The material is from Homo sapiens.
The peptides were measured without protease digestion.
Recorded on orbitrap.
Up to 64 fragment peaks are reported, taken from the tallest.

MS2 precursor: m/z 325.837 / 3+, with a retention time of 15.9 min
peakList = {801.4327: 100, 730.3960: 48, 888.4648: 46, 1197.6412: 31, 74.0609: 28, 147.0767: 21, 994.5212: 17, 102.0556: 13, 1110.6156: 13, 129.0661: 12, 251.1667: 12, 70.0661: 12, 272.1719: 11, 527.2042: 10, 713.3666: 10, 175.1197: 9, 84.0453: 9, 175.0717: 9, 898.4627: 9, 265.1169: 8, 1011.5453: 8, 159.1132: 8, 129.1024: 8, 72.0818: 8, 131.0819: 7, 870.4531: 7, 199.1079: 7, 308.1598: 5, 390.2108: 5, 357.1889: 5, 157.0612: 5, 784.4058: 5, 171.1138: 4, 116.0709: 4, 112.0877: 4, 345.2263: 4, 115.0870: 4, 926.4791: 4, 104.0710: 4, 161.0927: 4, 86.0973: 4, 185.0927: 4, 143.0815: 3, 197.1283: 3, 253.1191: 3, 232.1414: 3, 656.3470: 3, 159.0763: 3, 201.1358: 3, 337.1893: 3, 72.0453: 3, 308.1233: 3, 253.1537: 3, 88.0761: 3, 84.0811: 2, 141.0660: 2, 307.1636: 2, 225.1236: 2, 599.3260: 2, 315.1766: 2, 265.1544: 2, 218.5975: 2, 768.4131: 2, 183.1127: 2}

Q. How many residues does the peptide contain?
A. Residues: 10.

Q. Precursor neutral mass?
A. (m/z − 1.00728) × 3 = 974.489 Da.

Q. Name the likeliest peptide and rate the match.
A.
#1 SSAGGDRLGR | very high

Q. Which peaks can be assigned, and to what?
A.
  801.4327 y8
  730.3960 y7
  888.4648 y9
  147.0767 a2
  129.0661 int(AG)
  251.1667 y4^2
  713.3666 y7-NH3
  175.1197 y1
  175.0717 b2
  131.0819 int(SA-CO)
  870.4531 y9-H2O
  357.1889 y7-NH3^2
  157.0612 b2-H2O
  784.4058 y8-NH3
  171.1138 int(LG)
  112.0877 imm. R-NH3
  345.2263 y3
  86.0973 imm. L/I
  232.1414 y2
  656.3470 y6-NH3
  159.0763 int(SA)
  337.1893 y6^2
  141.0660 int(SA-H2O)
  599.3260 y5-NH3

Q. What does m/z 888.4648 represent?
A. The ion at m/z 888.4648 is y9, corresponding to the last 9 residues (SAGGDRLGR), charge 1+.

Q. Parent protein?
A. Ankyrin repeat- and BTB/POZ domain-containing protein 3 (ABTB3, A6QL63), residues 192 to 201.